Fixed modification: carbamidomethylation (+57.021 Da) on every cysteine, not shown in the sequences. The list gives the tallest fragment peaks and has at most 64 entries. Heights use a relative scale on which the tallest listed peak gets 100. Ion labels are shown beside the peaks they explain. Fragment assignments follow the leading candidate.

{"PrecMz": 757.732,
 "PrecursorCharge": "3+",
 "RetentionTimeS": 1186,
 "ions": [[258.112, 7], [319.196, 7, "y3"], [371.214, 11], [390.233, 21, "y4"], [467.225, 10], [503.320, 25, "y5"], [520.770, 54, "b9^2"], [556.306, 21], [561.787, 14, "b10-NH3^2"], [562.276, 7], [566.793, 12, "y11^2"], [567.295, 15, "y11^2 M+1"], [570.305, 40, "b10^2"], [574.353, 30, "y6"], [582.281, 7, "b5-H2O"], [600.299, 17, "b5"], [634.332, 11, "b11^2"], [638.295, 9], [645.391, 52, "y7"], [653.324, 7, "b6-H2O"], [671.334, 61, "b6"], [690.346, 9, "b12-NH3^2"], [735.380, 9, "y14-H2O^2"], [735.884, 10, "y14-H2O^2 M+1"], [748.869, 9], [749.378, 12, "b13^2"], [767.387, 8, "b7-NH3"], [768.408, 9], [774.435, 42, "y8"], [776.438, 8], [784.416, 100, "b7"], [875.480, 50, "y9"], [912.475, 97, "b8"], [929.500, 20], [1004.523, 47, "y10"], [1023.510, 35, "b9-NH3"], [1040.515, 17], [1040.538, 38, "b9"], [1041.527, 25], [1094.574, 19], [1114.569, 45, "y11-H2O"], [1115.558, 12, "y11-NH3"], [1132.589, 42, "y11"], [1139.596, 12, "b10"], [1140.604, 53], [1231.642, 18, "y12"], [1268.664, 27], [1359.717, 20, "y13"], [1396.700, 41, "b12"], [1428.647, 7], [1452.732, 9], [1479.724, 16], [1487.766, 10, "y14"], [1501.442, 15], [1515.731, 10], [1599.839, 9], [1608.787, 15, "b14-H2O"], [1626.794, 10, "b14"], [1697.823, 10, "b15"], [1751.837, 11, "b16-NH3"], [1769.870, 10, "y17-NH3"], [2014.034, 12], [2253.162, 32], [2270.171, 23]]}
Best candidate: KQLDDALQQVQETEAAIATAK - 0.99
Formula: C96H163N27O36; Calculated mass: 2270.1754 Da; Cleavages seen: 14 of 20; Residues whose order the peaks leave open: K1-D5, T19-K21

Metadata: The sample derives from Akkermansia muciniphila ATCC BAA-835. Experimental condition: strain: ATCC BAA-835; treatment: monoculture; medium: BHI base medium; material: cell pellet; time: 24 h. Proteolysis: trypsin. Spectra were acquired on timsTOF Pro.